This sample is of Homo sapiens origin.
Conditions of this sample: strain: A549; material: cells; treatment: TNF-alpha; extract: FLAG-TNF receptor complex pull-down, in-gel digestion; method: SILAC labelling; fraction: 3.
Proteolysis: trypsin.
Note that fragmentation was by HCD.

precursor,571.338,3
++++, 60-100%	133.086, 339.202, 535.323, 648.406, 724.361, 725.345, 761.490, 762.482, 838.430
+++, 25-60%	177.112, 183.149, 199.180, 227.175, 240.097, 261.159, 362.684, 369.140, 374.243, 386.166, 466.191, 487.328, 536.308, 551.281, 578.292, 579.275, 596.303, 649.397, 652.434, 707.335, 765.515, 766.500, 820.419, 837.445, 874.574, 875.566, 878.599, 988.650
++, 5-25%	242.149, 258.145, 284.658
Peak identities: {"internal IL-CO": 199.18, "internal IL": 227.18, "b2-NH3": 240.10, "internal LQ": 242.15, "y2-NH3": 258.15, "internal IF": 261.16, "b3-NH3": 369.14, "internal LIF": 374.24, "b3": 386.17, "b4-NH3": 466.19, "internal LLIF": 487.33, "y4": 535.32, "b5-H2O": 578.29, "b5-NH3": 579.28, "b5": 596.30, "y5": 648.41, "b6-H2O": 707.34, "b6": 725.35, "y6": 761.49, "b7-H2O": 820.42, "b7": 838.43, "y7": 874.57}
Top hit: QQEPIQ(deam)ILLIFLQK [likely] or QQEPIQILLIFLQ(deam)K [long shot]
Source protein: SCY1-like protein 2 (SCYL2, Q6P3W7) | Precursor neutral mass: 1710.992 Da